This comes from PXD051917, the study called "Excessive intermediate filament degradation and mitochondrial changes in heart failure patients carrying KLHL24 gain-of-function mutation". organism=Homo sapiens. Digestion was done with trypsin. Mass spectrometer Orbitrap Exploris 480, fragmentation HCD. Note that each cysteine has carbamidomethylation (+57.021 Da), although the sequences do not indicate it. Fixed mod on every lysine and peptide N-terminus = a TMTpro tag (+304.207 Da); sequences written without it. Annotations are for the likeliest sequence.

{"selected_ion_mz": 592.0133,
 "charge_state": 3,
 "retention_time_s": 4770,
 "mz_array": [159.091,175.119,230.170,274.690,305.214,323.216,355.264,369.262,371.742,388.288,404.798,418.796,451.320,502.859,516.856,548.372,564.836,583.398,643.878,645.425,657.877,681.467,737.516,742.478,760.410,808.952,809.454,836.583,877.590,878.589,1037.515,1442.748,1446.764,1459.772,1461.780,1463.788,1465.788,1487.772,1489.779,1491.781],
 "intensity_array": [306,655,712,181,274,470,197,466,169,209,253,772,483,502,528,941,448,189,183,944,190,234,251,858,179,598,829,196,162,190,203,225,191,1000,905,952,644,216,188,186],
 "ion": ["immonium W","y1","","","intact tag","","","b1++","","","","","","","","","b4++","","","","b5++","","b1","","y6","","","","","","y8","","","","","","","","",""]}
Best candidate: KNYNWAITR
Conf.: firm, 99%
Other candidates: -
Elemental formula: C69[13C]14H130N18[15N]4O20
Share of listed intensity explained: 17%
Backbone bonds with an ion: 5 of 8
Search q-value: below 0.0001
Protein's organism: Homo sapiens
Observed mass: 1773.018 Da
Stretches of unproven order: N2-Y3, A6-T8